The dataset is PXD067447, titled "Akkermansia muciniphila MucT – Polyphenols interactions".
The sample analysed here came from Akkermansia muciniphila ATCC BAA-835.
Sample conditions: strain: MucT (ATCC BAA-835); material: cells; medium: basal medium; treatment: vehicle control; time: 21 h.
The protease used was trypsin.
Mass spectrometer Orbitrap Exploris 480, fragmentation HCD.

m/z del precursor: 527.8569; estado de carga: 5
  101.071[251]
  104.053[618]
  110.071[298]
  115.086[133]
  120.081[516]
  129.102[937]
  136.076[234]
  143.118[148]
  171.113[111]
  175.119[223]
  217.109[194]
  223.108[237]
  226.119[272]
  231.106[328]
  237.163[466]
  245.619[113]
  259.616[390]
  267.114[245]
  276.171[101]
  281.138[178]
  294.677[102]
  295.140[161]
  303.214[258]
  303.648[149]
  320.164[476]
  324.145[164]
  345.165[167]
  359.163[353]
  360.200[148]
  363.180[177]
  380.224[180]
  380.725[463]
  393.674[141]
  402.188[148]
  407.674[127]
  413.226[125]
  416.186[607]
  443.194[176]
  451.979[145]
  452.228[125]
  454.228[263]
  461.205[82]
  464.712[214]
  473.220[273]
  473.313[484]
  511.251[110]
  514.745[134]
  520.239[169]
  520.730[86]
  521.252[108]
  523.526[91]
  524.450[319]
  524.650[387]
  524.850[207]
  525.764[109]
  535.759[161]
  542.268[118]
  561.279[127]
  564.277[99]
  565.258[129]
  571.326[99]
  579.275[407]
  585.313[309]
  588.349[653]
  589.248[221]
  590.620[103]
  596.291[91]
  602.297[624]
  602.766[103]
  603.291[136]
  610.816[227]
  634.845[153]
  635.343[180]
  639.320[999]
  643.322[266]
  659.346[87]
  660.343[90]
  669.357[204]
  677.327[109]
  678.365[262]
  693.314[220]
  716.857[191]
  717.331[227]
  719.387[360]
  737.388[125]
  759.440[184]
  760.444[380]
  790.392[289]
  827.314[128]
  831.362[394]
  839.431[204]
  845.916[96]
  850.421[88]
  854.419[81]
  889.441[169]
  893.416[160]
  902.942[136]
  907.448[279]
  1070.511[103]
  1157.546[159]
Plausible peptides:
1. HWHGAQNPQFFKSYGMMDGIKR: very strong
PTMs: none | Formula: C119H171N35O30S2 | Calculated mass: 2634.2373 Da | Error: +4.1 ppm | Share of listed intensity explained: 51% | Backbone bonds with an ion: 18 of 21 | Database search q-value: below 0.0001 | Protein match: Sulfatase (Amuc_0451, B2UNH7)
Ion assignments:
  175.119 y1
  303.214 y2
  237.163 y4(2+)
  588.349 y5
  294.677 y5(2+)
  719.387 y6
  360.200 y6(2+)
  850.421 y7
  907.448 y8
  454.228 y8(2+)
  1070.511 y9
  535.759 y9(2+)
  1157.546 y10
  579.275 y10(2+)
  643.322 y11(2+)
  716.857 y12(2+)
  790.392 y13(2+)
  854.419 y14(2+)
  902.942 y15(2+)
  602.297 y15(3+)
  324.145 b2
  461.205 b3
  231.106 b3(2+)
  259.616 b4(2+)
  359.163 b6(2+)
  831.362 b7
  416.186 b7(2+)
  464.712 b8(2+)
  893.416 b15(2+)
  889.441 y8-H2O
  443.194 b3-H2O
  407.674 b7-NH3(2+)
  524.450 prec-NH3(5+)
  143.118 int(GI-CO)
  171.113 int(GI)
  226.119 int(PQ)
  276.171 int(FK)
  101.071 imm(Q)
  104.053 imm(M)
  110.071 imm(H)
  120.081 imm(F)
  136.076 imm(Y)
  524.650 prec-NH3(5+) 13C
  524.850 prec-NH3(5+) 13C2